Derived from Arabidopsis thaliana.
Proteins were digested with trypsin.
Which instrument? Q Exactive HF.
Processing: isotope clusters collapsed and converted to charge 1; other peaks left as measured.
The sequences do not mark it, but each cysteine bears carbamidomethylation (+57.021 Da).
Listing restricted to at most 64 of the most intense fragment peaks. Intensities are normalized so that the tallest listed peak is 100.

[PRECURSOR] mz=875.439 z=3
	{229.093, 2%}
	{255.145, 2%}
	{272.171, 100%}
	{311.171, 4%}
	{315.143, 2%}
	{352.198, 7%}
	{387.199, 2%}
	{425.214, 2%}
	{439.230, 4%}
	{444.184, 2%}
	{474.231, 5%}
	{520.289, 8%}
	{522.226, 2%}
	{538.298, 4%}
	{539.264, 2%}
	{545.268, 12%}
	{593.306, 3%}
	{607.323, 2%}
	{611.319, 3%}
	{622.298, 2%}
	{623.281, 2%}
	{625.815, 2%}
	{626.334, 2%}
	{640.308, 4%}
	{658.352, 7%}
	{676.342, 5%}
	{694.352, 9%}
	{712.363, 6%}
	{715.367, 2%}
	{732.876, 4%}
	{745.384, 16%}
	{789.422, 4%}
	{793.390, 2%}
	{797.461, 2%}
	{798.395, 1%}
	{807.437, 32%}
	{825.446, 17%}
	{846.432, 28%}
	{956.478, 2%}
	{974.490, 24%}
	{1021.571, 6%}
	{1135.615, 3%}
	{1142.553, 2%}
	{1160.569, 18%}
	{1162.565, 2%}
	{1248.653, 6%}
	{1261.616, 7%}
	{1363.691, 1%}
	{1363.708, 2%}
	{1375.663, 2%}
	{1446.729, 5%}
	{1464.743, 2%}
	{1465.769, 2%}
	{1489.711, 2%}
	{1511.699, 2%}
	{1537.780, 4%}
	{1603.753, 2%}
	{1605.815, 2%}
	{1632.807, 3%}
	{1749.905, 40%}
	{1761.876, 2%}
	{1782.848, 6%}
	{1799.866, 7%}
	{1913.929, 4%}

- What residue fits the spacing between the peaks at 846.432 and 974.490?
  The spacing of 128.058 matches glutamine (Q), whose residue mass is 128.059.

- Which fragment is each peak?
  272.171  y2
387.199  y3
474.231  y4
545.268  y5
658.352  y6
745.384  y7
846.432  y8
974.490  y9
1160.569  y10
1261.616  y11
1375.663  y12
1489.711  y13
1603.753  y14
1799.866  y16
352.198  b3
439.230  b4
538.298  b5
712.363  b7
825.446  b8
1021.571  b10
1135.615  b11
1363.691  b13
1464.743  b14
732.876  b14^2
255.145  y2-NH3
956.478  y9-H2O
1142.553  y10-H2O
1782.848  y16-NH3
520.289  b5-H2O
607.323  b6-H2O
694.352  b7-H2O
807.437  b8-H2O
1446.729  b14-H2O
1632.807  b15-H2O
229.093  internal NN
311.171  internal PVN
315.143  internal WQ
425.214  internal PVNN
444.184  internal NNNT
640.308  internal PVNNNT

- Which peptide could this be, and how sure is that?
  TIHSVSSLPVNNNTWQTSLASDPR [0.99]

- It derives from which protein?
  AT-hook motif nuclear-localized protein 1 (AHL1, Q8VYJ2), residues 322 to 345; the same sequence is also encoded elsewhere (other genes: 2).

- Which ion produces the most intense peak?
  m/z 272.171: y2, the last 2 residues (PR), charge 1+.

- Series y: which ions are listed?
  y2, y3, y4, y5, y6, y7, y8, y9, y10, y11, y12, y13, y14 and y16.